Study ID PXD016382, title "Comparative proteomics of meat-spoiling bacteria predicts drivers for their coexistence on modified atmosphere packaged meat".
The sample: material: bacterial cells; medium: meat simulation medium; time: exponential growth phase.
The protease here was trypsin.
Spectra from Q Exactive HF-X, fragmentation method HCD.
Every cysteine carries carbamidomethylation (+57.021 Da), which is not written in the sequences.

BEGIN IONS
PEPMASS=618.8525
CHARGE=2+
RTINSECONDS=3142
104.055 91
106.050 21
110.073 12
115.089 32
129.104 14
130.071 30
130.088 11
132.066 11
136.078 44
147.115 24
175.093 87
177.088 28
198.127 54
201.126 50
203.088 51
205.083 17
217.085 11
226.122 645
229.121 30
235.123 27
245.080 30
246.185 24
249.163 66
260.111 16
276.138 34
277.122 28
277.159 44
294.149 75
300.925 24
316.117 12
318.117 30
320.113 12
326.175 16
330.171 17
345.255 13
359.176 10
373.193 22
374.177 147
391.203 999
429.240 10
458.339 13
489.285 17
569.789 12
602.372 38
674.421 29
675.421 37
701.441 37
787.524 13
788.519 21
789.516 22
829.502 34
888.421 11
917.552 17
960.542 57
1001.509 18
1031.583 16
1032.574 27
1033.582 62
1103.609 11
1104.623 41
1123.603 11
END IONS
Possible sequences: {"IYMQVINSLR": 0.90}
PTMs: none; Formula: C55H93N15O15S; Calculated mass: 1235.6696 Da; Mass error: +16.8 ppm; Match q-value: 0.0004; Neutral mass: 1235.690 Da
Annotation:
imm. M	104.055
imm. Y	136.078
a2	249.163
b2	277.159
y4	489.285
y5	602.372
y6	701.441
y7	829.502
y8	960.542
y9	1123.603
Looks chimeric with: MADELSELVVK, 2+, precursor 617.33. Ions: y1 147.115, b2 203.088, y2 246.185, b3 318.117, y3 345.255, y4 458.339, y6 674.421, y9 1031.583